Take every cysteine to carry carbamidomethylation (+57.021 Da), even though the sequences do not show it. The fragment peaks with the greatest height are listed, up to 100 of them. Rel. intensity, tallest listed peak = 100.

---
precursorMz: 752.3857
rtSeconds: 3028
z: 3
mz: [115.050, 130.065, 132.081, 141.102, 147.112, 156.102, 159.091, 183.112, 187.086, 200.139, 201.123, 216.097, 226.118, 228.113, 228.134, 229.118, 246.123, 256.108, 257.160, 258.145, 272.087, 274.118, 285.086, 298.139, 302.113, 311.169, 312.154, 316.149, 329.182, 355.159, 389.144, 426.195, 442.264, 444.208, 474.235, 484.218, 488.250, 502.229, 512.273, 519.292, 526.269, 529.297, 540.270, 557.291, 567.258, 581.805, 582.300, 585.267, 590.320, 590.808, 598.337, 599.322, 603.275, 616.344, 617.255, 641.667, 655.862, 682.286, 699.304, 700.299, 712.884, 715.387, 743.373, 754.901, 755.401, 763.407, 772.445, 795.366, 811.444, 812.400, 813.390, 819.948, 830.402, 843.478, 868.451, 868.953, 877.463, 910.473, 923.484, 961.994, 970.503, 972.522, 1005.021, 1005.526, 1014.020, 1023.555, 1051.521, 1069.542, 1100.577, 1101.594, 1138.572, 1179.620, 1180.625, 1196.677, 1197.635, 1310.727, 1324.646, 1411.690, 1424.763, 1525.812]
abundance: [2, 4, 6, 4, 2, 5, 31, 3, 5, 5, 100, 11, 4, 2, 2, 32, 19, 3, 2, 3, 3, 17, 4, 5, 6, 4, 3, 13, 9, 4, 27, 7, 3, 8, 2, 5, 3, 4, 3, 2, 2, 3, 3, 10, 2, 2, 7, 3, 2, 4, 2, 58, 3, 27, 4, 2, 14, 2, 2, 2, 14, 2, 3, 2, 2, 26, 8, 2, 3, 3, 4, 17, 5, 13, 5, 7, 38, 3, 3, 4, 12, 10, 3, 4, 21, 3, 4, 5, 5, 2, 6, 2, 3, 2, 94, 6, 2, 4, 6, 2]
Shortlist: {"DISWDLTNLPQQ(deam)ARPPFQK": "high"}
Formula: C102H155N27O31
Precursor error: -1.3 ppm
Share of listed intensity explained: 83%
Protein's organism: Homo sapiens
Explained peaks:
147.11 y1
159.09 W immonium
200.14 int NL-CO
201.12 a2
216.10 int TN
226.12 int PQ
228.13 int NL
229.12 b2
246.12 int SW-CO
256.11 int SW-H2O
257.16 y2-H2O
258.15 y2-NH3
274.12 int SW
298.14 b3-H2O
302.11 int WD
311.17 int LTN-H2O
316.15 b3
329.18 int LTN
355.16 int PQQ(deam)
389.14 int SWD
426.20 int PQQ(deam)A
442.26 int LTNL
444.21 int DLTN
474.24 a4
484.22 b4-H2O
502.23 b4
519.29 y4
582.30 int PQQ(deam)AR
590.81 y10-NH3++
599.32 y10++
616.34 y5
617.26 b5
655.86 y11++
712.88 y12++
754.90 y13-NH3++
755.40 y13-NH3++ isotope
763.41 y13++
772.45 y6
811.44 y14-NH3++
819.95 y14++
843.48 y7
868.45 y15-H2O++
868.95 y15-NH3++
877.46 y15++
961.99 y16-NH3++
970.50 y16++
972.52 y8
1005.02 y17-H2O++
1005.53 y17-H2O++ isotope
1014.02 y17++
1100.58 y9
1197.64 y10
1310.73 y11
1424.76 y12
1525.81 y13

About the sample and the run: The sample is from Homo sapiens. Proteins were digested with trypsin. These are HCD spectra.